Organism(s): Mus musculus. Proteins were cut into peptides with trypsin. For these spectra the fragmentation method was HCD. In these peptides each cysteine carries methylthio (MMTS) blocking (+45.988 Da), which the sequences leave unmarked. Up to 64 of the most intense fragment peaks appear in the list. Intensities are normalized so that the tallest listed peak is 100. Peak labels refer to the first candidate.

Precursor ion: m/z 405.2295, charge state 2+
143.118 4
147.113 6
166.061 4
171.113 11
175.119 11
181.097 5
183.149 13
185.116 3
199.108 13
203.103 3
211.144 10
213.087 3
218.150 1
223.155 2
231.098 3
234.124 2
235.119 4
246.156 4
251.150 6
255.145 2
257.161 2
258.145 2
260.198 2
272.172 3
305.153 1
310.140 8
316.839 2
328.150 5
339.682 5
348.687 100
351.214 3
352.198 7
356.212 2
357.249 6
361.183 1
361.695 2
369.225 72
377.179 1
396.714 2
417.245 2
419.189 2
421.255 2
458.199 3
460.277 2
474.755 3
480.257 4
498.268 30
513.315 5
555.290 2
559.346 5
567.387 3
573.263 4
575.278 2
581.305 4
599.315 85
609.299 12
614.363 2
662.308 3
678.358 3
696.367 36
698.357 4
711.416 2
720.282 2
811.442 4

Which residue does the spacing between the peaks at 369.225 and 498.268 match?
The spacing of 129.043 matches glutamate (E), whose residue mass is 129.043.

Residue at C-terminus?
Arginine, symbol R.

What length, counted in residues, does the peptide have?
7 residues long.

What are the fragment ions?
348.687 y6++ | 599.315 y5 | 369.225 y3 | 696.367 y6 | 498.268 y4 | 199.108 PT internal | 183.149 a2 | 171.113 PT-CO internal | 175.119 y1 | 211.144 b2 | 310.140 PTE-H2O internal | 352.198 y3-NH3 | 328.150 PTE internal | 339.682 y6-H2O++ | 181.097 PT-H2O internal | 581.305 y5-H2O | 480.257 y4-H2O | 272.172 y2 | 351.214 y3-H2O | 213.087 TE-H2O internal | 231.098 TE internal | 203.103 TE-CO internal | 678.358 y6-H2O | 396.714 precursor-NH3++ | 255.145 y2-NH3

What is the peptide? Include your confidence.
LPTEPPR
Chance of being right: 99%

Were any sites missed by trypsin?
No.

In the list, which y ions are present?
y1, y2, y3, y4, y5 and y6.

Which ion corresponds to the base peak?
At m/z 348.687: y6++, corresponding to the last 6 residues (PTEPPR), charge 2+.